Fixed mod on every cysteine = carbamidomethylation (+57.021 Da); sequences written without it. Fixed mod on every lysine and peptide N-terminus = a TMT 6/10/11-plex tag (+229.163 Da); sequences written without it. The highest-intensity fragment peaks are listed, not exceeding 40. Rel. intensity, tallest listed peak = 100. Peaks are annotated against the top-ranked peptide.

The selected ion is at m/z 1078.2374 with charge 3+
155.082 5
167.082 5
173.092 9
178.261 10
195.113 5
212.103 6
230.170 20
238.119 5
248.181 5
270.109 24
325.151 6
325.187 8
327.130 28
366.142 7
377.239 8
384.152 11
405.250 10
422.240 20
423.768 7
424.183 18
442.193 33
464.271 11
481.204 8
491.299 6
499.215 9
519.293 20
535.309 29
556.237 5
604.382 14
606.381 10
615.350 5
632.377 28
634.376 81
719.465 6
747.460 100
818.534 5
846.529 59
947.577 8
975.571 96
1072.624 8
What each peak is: y2+ at 173.092 | y5+ at 442.193 | y6+ at 499.215 | y7+ at 556.237 | b1+ at 377.239 | b2+ at 464.271 | b3+ at 535.309 | b4+ at 634.376 | b5+ at 747.460 | b6+ at 846.529 | b7+ at 975.571 | b8+ at 1072.624 | y2-H2O+ at 155.082 | y3-H2O+ at 270.109 | y4-H2O+ at 327.130 | y5-H2O+ at 424.183 | y6-H2O+ at 481.204 | a4+ at 606.381 | a5+ at 719.465 | a6+ at 818.534 | a7+ at 947.577 | int PP at 195.113 | int GGP at 212.103 | int PLN at 325.187 | int PPPL at 405.250 | int PPLN at 422.240 | int PPPLN at 519.293 | int PPPLNL at 632.377 | whole tag at 230.170
Assignment: FSAVLVEPPPLNLPSASLSSQELAGGPGDGP, fairly confident, 90%
Modified residues: only the fixed ones; Formula: C142[13C]4H231N34[15N]O47; Calculated monoisotopic mass: 3231.6866 Da; Cleavages seen: 12 of 30; Observed mass: 3231.690 Da

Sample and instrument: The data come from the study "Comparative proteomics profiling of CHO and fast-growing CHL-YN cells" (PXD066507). Species of origin: Cricetulus griseus. Sample conditions: tmt channels: CHO-K1-IgG cells, CHL-YN-IgG cells, lung tissue (triplicates); fraction: 12. The digest was prepared with trypsin. The spectra come from Orbitrap Fusion Lumos, and fragmentation was by HCD.